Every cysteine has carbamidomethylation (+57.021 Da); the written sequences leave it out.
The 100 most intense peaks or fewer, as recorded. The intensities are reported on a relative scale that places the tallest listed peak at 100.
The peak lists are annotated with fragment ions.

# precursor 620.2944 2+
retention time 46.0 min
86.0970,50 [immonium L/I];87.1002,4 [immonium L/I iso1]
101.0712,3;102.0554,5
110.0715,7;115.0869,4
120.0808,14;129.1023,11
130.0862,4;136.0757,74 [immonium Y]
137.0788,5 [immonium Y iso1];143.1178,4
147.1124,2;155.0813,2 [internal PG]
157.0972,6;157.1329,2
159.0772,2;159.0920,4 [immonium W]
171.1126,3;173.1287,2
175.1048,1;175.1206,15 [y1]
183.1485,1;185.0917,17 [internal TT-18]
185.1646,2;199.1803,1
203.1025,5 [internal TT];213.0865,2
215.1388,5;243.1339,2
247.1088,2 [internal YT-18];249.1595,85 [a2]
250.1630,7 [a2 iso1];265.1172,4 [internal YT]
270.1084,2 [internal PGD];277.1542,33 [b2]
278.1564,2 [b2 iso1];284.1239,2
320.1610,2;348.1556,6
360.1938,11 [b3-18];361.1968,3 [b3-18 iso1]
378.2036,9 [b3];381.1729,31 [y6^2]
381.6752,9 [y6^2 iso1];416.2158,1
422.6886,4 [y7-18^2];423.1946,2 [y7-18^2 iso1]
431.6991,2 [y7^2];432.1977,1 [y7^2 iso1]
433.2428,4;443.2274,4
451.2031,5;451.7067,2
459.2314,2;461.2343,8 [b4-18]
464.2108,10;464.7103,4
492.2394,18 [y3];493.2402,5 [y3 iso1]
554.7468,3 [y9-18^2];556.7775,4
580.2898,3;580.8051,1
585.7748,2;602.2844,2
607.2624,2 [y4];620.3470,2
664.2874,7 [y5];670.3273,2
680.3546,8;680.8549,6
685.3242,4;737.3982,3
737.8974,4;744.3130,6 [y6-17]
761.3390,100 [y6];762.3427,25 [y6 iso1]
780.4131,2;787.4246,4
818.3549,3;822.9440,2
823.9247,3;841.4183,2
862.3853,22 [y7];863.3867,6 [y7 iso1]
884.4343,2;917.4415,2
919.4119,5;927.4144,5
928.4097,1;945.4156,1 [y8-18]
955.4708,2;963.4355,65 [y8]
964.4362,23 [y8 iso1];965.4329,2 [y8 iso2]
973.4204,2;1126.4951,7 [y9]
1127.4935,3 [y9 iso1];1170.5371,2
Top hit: LYTTPGDMWR
Chance of being right: 99%
Modifications: none; Formula: C56H82N14O16S; Precursor error: -0.9 ppm; Bond coverage: 8 of 9; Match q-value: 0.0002; Organism: Frankia alni; Measured neutral mass: 1238.574 Da; Residues whose order the peaks leave open: M8-W9

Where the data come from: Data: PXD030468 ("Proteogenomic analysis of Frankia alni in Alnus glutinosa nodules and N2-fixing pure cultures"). Sample source (organism): Frankia alni. The sample: strain: ACN14a. The digesting enzyme was trypsin. Acquisition was done on Q Exactive HF.